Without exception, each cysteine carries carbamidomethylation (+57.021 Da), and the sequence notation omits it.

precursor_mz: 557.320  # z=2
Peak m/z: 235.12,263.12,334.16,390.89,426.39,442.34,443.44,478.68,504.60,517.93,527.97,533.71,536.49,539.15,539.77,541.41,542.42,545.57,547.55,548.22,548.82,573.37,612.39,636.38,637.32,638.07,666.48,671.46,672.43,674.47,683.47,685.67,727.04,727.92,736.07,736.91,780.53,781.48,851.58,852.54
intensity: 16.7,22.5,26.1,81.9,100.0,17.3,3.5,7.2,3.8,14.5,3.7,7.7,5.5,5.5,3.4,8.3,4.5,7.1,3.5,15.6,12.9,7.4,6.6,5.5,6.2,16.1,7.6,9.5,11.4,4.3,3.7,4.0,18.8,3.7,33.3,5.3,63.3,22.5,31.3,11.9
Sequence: YVAPAAVPVAR 0.99
Mods: none
Elemental formula: C52H84N14O13
Calculated monoisotopic mass: 1112.6342 Da
Source protein: Tubby C-terminal domain-containing protein (CHLRE_12g520650v5, A8J5Y5)
Location: 184-194
Organism: Chlamydomonas reinhardtii
Explained peaks: a2 = 235.12, b2 = 263.12, b3 = 334.16, y8²⁺ = 390.89, y9²⁺ = 426.39, y4 = 442.34, y4 isotope = 443.44, y5 = 541.41, p-H2O²⁺ = 548.22, b6 = 573.37, y6 = 612.39, y7-NH3 = 666.48, b7 = 672.43, y7 = 683.47, y8 = 780.53, y8 isotope = 781.48, y9 = 851.58, y9 isotope = 852.54

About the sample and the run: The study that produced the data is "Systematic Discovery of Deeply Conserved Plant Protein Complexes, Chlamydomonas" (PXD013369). The sample originates from Chlamydomonas reinhardtii. The sample: run type: fraction series; strain: UTEX 2337 (cell wall-less); material: whole cells; extract: nuclear extract (CelLytic PN kit); method: size exclusion fractionation (BioSep-SEC-s4000), Orbitrap Fusion; fraction: 34. Proteins were digested with trypsin. Fragment tolerance: 0.5 m/z.